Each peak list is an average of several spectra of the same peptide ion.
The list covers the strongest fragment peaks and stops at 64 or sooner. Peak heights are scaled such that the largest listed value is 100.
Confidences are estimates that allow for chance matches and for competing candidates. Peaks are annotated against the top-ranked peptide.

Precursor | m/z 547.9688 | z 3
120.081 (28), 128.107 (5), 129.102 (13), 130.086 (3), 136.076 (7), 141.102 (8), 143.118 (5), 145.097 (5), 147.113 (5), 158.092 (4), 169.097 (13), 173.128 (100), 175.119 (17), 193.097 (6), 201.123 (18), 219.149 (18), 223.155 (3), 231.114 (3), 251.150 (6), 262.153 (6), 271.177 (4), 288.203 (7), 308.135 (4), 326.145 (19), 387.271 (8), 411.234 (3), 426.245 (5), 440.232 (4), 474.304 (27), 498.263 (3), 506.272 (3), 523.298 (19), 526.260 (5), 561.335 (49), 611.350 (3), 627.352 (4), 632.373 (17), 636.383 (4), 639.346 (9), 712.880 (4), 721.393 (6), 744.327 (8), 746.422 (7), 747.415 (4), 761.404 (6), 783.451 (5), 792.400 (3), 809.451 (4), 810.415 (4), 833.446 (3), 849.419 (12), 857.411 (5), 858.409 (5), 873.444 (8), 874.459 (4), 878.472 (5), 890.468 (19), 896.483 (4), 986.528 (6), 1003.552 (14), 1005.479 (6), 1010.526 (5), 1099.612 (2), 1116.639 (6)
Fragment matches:
158.092  y(1)-NH3
173.128  a(2)
175.119  y(1)
201.123  b(2)
223.155  internal HL-CO
251.150  internal HL
271.177  y(2)-NH3
288.203  y(2)
308.135  internal STH-H2O
326.145  internal STH
387.271  y(3)
474.304  y(4)
498.263  a(5)
526.260  b(5)
561.335  y(5)
611.350  a(6)
627.352  y(12)^2
632.373  y(6)
639.346  b(6)
712.880  y(14)-NH3^2
721.393  y(14)^2
746.422  y(7)
747.415  y(7) M+1
809.451  b(8)
833.446  y(8)
873.444  y(9)-NH3
874.459  y(9)-NH3 M+1
878.472  b(9)-H2O
890.468  y(9)
896.483  b(9)
986.528  y(10)-NH3
1003.552  y(10)
1010.526  b(10)
1099.612  y(11)-NH3
1116.639  y(11)
Assignment: SISTHLLGSNASSVIR [near certain]
Elemental formula: C69H120N22O24; Monoisotopic mass: 1640.8846 Da; Bonds covered: 13 of 15; Species: Escherichia coli; Residues whose order the peaks leave open: S1-I2, S3-T4

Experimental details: Sample from Escherichia coli. Fragmentation type: HCD.